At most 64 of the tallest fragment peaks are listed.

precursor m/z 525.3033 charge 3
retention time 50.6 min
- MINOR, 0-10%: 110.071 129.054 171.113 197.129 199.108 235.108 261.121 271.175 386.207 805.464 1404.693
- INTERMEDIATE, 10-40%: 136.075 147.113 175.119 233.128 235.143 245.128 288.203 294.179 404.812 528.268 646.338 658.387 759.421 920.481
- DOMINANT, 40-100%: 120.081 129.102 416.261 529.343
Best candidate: IKPTLTDFEIQLR
Certainty: confident, 98%
Also possible: none close
PTMs: none
Chemical formula: C72H120N18O21
Monoisotopic mass: 1572.8875 Da
Precursor mass error: +0.3 ppm
Cleavages seen: 6 of 12
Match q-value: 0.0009
Species: Saccharomyces cerevisiae
Precursor neutral mass: 1572.888 Da
Peak annotations:
| m/z | ion |
|---|---|
| 175.119 | y1 |
| 288.203 | y2 |
| 416.261 | y3 |
| 529.343 | y4 |
| 658.387 | y5 |
| 920.481 | y7 |
| 271.175 | y2-NH3 |
| 171.113 | int PT-CO |
| 199.108 | int PT |
| 528.268 | int PTLTD |
| 120.081 | imm F |

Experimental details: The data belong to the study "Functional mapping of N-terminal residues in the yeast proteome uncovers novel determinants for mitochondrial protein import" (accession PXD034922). The sample under study is from Saccharomyces cerevisiae. Conditions of this sample: strain: BY4741; material: cells; genotype: ARD1-protein A tagged; treatment: bait Ard1p (NatA); extract: IgG affinity purification of translating ribosomes (sel-TRAP). Peptides were produced with trypsin as the protease. The peptide ions were fragmented by HCD; the mass spectrometer was Q Exactive.